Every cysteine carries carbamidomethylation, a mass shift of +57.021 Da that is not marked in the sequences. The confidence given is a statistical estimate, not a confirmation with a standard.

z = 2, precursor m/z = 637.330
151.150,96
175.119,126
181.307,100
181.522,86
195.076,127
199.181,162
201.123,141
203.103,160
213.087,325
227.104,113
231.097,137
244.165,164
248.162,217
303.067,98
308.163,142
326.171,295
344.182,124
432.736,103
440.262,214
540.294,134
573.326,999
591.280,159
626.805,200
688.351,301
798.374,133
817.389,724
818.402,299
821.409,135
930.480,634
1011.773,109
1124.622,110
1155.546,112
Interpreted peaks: 248.162 -> y_2; 573.326 -> y_5; 688.351 -> y_6; 817.389 -> y_7; 930.480 -> y_8; 231.097 -> b_2; 344.182 -> b_3; 798.374 -> b_7; 213.087 -> b_2-H2O; 326.171 -> b_3-H2O; 203.103 -> a_2; 201.123 -> int VT; 227.104 -> int PE
Shortlist: {"ETLLEDPEVTK": "near certain, 99%"}
Formula: C55H92N12O22
Bonds covered: 7 of 10
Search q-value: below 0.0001
From protein: Adenylosuccinate lyase (purB, O66856)
Protein positions: 394-404
Taxon: Aquifex aeolicus
Precursor neutral mass: 1272.645 Da
Order taken from the database: E1-T2, E8-V9, T10-K11

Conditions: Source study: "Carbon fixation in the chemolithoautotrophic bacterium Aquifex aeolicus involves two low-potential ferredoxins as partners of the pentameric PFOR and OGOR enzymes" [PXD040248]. The sample comes from Aquifex aeolicus. Sample conditions: strain: VF5; material: cells; medium: SME mineral medium with H2/CO2 and thiosulfate; time: late exponential phase; extract: soluble fraction. Proteins were proteolysed with trypsin. Mass spectrometer Q Exactive, fragmentation HCD.